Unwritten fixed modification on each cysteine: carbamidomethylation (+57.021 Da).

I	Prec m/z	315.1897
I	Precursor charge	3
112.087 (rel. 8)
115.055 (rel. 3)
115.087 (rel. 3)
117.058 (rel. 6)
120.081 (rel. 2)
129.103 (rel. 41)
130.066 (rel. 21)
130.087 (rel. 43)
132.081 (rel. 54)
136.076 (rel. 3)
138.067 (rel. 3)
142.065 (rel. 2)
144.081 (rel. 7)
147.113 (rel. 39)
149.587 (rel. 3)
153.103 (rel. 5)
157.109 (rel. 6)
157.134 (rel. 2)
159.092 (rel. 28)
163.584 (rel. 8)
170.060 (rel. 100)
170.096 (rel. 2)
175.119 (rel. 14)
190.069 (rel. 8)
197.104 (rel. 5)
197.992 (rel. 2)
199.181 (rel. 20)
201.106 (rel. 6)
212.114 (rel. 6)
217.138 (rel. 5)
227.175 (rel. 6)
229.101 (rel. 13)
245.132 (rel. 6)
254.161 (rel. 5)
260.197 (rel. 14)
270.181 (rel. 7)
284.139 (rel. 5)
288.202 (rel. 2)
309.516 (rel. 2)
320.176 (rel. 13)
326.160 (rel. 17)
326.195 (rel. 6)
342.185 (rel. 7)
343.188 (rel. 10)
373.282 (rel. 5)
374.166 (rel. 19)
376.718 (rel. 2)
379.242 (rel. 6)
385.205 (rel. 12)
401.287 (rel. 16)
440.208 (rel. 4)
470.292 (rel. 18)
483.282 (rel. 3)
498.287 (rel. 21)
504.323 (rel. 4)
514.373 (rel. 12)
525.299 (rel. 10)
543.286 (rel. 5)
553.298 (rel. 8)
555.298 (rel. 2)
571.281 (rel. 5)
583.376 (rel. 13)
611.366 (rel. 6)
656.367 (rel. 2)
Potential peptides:
1. WRPMLIK [0.99]
Elemental formula: C45H74N12O8S
From protein: Terpene cyclase/mutase family member (NCU01119, Q1K768)
Position in protein: 430-436
Species: Neurospora crassa
Neutral mass: 942.547 Da
Order taken from the database: none
Peak identities:
  147.113 y(1)
  260.197 y(2)
  373.282 y(3)
  504.323 y(4)
  379.242 y(6)++
  343.188 b(2)
  571.281 b(4)
  129.103 y(1)-H2O
  130.087 y(1)-NH3
  326.160 b(2)-NH3
  163.584 b(2)-NH3++
  212.114 b(3)-NH3++
  543.286 a(4)
  309.516 parent-NH3+++
  342.185 internal-PML
  385.205 internal-RPM
  498.287 internal-RPML
  112.087 Imm-R-NH3
  159.092 Imm-W

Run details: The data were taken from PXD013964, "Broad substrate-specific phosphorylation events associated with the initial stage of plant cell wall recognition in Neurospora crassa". The sample comes from Neurospora crassa. The sample: strain: FGSC 2489; genotype: wild type; medium: Vogel's salts, pre-grown on 2% sucrose; treatment: D-xylose; dose: 2 mM; time: 2 minute. Proteolysis: trypsin. Note that the instrument was Q Exactive.